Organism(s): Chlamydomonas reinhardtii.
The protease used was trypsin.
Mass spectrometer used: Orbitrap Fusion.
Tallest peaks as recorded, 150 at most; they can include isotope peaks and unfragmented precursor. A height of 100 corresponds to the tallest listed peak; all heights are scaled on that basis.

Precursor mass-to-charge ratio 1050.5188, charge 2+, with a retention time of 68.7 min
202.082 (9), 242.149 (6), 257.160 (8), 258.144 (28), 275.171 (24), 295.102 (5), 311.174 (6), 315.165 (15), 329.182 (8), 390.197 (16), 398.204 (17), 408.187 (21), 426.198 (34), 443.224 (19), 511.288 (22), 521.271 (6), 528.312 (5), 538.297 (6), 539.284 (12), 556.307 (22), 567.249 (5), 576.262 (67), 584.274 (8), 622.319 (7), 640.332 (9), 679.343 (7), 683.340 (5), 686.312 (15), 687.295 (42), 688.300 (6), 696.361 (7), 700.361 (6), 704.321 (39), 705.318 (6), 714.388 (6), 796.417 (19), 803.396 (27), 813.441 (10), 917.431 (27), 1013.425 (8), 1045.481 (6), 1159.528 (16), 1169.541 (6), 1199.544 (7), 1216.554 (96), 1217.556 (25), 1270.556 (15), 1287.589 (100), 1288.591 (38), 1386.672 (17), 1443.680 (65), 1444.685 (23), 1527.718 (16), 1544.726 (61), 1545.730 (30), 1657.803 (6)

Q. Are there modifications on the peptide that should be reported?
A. No reportable modification.

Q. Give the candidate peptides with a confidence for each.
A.
1. AGISNLTGVAGNQNVQGEDQK, 0.99

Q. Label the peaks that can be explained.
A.
internal-SN	202.082
b3	242.149
y2-H2O	257.160
y2-NH3	258.144
y2	275.171
b4-H2O	311.174
internal-ISN	315.165
b4	329.182
y3	390.197
b5-NH3	426.198
b5	443.224
a6	528.312
b6-H2O	538.297
b6-NH3	539.284
b6	556.307
y5	576.262
b7-NH3	640.332
y6-H2O	686.312
y6-NH3	687.295
y6-NH3 13C	688.300
b8-H2O	696.361
y6	704.321
y6 13C	705.318
b9-NH3	796.417
b9	813.441
y8	917.431
y9	1045.481
y10	1159.528
y11	1216.554
y11 13C	1217.556
y12-NH3	1270.556
y12	1287.589
y12 13C	1288.591
y14	1443.680
y14 13C	1444.685
y15	1544.726
y15 13C	1545.730
y16	1657.803

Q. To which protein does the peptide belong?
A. fructose-bisphosphatase (CHLRE_12g510650v5, A8IKQ0), residues 119 to 139.

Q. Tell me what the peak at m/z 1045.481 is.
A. Assignment for m/z 1045.481: y9, i.e. the last 9 residues (QNVQGEDQK), charge 1+.